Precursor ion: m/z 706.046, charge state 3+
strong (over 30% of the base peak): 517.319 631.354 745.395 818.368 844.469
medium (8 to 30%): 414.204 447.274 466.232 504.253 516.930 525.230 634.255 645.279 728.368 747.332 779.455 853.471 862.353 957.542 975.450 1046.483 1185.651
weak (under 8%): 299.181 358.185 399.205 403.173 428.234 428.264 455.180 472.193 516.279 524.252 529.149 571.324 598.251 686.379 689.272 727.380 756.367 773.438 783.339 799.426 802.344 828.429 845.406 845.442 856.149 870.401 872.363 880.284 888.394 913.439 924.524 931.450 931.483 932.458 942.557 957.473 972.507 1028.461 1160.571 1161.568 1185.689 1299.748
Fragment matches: 745.395 -> y7, 844.469 -> y8, 818.368 -> b8, 631.354 -> y6, 517.319 -> y5, 957.542 -> y9, 1046.483 -> b10, 1185.651 -> y11, 728.368 -> y7-NH3, 747.332 -> b7, 414.204 -> b4, 525.230 -> b5-H2O, 428.264 -> y4-H2O, 1028.461 -> b10-H2O, 727.380 -> y7-H2O, 913.439 -> b9-H2O, 932.458 -> b9 isotope, 931.450 -> b9, 957.473 -> y18-H2O^2
Potential peptides:
- AINDEFGAIDILVNNAGITR: 99%
Elemental formula: C92H150N26O31
Calculated monoisotopic mass: 2115.0960 Da
Bond coverage: 10 of 19
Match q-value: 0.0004
Residues whose order the peaks leave open: A1-D4, E5-G7, A16-R20

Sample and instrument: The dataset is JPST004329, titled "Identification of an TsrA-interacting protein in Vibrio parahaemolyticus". Conditions of this sample: organism: Vibrio parahaemolyticus; strain: RIMD2210633. The protein sample was treated with trypsin for digestion.